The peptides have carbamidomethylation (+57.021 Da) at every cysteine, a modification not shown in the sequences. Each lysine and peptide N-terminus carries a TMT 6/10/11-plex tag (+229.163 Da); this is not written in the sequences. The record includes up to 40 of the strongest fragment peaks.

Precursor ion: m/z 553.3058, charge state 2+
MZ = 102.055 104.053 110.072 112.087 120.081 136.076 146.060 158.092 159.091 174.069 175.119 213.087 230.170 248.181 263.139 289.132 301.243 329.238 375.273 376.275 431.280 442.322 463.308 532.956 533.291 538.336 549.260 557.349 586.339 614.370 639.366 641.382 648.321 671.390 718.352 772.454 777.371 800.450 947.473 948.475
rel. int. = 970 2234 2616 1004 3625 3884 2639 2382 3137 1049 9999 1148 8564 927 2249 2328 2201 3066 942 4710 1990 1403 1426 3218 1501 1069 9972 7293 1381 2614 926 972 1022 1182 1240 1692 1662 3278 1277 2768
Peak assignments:
175.119	y1
549.260	y4
230.170	whole tag
557.349	b3
800.450	b5
159.091	imm(W)
329.238	b1
614.370	b4
158.092	y1-NH3
289.132	y2-NH3
104.053	imm(M)
301.243	a1
772.454	a5
777.371	y6
442.322	b2
112.087	imm(R-NH3)
Rank 1: VLDGWMR
Assignment confidence: confident, 99%
Chemical formula: C47[13C]4H81N12[15N]O12S
Calculated monoisotopic mass: 1104.5953 Da
Share of listed intensity explained: 58%
Taxon: Oceanidesulfovibrio marinus
Precursor neutral mass: 1104.597 Da
Order not shown by the fragments: none

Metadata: Sampled organism(s): Oceanidesulfovibrio marinus. Protein cleavage by trypsin. Peptides were fragmented with HCD and the spectra were recorded on Q Exactive Plus.